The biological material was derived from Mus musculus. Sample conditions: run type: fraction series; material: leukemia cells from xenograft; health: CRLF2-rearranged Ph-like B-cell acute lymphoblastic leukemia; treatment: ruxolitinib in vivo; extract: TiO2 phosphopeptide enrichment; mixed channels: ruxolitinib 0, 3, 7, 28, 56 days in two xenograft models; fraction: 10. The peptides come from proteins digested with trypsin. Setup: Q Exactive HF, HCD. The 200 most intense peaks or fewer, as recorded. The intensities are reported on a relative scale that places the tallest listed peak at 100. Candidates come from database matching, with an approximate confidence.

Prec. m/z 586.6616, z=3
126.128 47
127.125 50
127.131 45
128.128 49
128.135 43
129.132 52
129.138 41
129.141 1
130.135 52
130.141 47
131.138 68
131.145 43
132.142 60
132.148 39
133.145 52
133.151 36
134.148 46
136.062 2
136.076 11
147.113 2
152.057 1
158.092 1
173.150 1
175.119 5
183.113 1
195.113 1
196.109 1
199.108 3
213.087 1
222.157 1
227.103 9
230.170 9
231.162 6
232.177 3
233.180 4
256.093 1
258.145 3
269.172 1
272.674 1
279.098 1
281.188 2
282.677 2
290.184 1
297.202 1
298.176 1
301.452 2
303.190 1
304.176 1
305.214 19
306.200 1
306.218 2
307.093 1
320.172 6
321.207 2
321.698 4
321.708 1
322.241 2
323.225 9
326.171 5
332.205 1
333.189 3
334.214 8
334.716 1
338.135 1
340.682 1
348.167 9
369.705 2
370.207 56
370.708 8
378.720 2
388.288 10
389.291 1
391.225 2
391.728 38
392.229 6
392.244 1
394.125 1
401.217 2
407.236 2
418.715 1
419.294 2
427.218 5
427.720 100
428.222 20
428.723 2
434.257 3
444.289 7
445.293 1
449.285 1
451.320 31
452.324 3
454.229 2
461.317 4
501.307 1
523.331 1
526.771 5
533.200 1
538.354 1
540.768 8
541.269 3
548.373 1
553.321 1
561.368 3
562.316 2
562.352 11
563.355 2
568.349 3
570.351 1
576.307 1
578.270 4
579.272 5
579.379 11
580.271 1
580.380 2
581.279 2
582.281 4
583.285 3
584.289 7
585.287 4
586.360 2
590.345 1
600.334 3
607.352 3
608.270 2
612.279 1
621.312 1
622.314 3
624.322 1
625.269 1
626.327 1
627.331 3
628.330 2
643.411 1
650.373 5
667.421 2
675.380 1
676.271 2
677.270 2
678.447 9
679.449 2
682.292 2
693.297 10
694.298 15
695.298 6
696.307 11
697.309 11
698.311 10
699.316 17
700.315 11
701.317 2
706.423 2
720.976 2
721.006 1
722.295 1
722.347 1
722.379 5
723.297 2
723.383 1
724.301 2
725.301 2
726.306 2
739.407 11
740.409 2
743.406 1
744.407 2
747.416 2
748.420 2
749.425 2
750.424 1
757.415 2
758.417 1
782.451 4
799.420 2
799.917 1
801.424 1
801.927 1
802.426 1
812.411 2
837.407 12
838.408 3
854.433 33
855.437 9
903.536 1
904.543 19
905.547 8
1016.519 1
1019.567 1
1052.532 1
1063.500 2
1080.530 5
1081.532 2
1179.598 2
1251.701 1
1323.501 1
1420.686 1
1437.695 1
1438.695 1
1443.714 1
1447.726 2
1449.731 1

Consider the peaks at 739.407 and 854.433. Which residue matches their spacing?
The gap comes to 115.026. The residue that fits is aspartate (D), residue mass 115.027.

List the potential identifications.
[TMTpro]-RYDDPEVQK[TMTpro]
Match confidence: confident, 99%
Other contenders: none close

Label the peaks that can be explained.
126.128 → reporter
127.125 → reporter
127.131 → reporter
128.128 → reporter
128.135 → reporter
129.132 → reporter
129.138 → reporter
129.141 → reporter
130.135 → reporter
130.141 → reporter
131.138 → reporter
131.145 → reporter
132.142 → reporter
132.148 → reporter
133.145 → reporter
133.151 → reporter
134.148 → reporter
136.076 → imm(Y)
199.108 → internal PE-CO
213.087 → internal DP
227.103 → internal PE
231.162 → b1++
279.098 → internal YD
304.176 → b2-NH3++
305.214 → tag ion
306.218 → tag ion M+1
326.171 → internal PEV
370.207 → b3++
370.708 → b3++ M+1
394.125 → internal YDD
418.715 → b4-H2O++
427.720 → b4++
428.222 → b4++ M+1
428.723 → b4++ M+2
451.320 → y1
452.324 → y1 M+1
454.229 → internal PEVQ
461.317 → b1
540.768 → b6++
541.269 → b6++ M+1
561.368 → y2-H2O
562.352 → y2-NH3
563.355 → y2-NH3 M+1
579.379 → y2
580.380 → y2 M+1
607.352 → b2-NH3
678.447 → y3
679.449 → y3 M+1
722.379 → b3-NH3
723.383 → b3-NH3 M+1
739.407 → b3
740.409 → b3 M+1
837.407 → b4-NH3
838.408 → b4-NH3 M+1
854.433 → b4
855.437 → b4 M+1
904.543 → y5
905.547 → y5 M+1
1019.567 → y6
1052.532 → a6
1063.500 → b6-NH3
1080.530 → b6
1081.532 → b6 M+1
1179.598 → b7